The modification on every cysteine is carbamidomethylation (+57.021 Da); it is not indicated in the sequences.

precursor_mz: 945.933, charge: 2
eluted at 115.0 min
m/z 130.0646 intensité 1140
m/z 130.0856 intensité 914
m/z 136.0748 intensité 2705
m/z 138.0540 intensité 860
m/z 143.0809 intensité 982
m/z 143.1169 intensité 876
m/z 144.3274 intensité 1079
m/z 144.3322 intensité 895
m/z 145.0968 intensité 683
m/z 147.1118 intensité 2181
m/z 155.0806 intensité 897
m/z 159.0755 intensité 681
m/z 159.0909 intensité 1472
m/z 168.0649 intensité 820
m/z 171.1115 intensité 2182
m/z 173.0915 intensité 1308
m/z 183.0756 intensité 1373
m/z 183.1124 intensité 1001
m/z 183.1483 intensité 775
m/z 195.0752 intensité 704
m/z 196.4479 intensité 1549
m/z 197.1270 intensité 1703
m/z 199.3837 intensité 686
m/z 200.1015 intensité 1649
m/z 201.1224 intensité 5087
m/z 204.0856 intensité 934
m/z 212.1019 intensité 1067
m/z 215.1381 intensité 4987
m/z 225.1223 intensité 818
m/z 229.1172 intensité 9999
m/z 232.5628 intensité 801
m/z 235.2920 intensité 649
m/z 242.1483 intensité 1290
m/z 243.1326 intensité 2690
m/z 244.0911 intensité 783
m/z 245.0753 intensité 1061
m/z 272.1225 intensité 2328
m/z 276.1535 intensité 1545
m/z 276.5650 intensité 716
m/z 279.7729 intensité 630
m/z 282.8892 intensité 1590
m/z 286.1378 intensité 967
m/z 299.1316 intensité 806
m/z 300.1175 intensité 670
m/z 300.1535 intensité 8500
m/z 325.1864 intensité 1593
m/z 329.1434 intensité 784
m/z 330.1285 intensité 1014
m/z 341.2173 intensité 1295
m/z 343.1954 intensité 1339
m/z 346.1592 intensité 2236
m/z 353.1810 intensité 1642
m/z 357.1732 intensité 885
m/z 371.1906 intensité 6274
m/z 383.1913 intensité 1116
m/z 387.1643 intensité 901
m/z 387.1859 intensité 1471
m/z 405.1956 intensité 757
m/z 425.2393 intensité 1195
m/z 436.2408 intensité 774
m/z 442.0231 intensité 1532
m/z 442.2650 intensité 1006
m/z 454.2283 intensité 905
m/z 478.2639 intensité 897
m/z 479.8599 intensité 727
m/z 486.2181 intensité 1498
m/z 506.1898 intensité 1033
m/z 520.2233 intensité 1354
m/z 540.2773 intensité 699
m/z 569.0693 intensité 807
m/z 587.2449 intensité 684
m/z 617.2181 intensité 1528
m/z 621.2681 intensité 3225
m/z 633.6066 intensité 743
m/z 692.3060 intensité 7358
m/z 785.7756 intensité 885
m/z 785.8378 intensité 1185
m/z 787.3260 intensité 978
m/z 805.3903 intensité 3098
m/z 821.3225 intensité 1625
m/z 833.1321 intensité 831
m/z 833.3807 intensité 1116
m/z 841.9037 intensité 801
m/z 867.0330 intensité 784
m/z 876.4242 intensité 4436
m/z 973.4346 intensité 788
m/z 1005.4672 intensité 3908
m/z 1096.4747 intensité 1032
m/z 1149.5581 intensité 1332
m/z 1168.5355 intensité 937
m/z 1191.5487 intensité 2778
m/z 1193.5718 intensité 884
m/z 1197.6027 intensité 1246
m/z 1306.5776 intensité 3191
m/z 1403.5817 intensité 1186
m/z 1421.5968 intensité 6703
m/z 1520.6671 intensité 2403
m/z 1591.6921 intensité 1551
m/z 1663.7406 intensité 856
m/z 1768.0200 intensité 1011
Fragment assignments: 147.1118 = y1, 276.1535 = y2, 405.1956 = y3, 520.2233 = y4, 621.2681 = y5, 692.3060 = y6, 805.3903 = y7, 876.4242 = y8, 1005.4672 = y9, 1191.5487 = y10, 1306.5776 = y11, 1421.5968 = y12, 1520.6671 = y13, 1591.6921 = y14, 229.1172 = b2, 300.1535 = b3, 371.1906 = b4, 130.0856 = y1-NH3, 387.1859 = y3-H2O, 1403.5817 = y12-H2O, 353.1810 = b4-H2O, 201.1224 = a2, 343.1954 = a4, 143.0809 = internal AA, 143.1169 = internal AV-CO, 145.0968 = internal AT-CO, 155.0806 = internal AT-H2O, 171.1115 = internal AV, 173.0915 = internal AT, 242.1483 = internal AAV, 245.0753 = internal DE, 272.1225 = internal EAA, 286.1378 = internal AVD, 330.1285 = internal VDD, 357.1732 = internal AAVD, 387.1643 = internal WEA, 159.0909 = immonium W
Candidate: VEAAVDDWEAIATDEEK
Est. probability: 99%
Next best: none close
PTMs: none
Calculated mass: 1889.8531 Da
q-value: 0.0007
Protein match: Eukaryotic translation initiation factor 5B (eif5b, A0A671UB71)
Protein positions: 313-329
Peptide ends: one end was not made by the enzyme

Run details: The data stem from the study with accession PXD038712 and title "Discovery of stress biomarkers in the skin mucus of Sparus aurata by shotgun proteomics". The sample derives from Sparus aurata. Proteolytic enzyme: trypsin. Measurements were performed with Q Exactive as the instrument.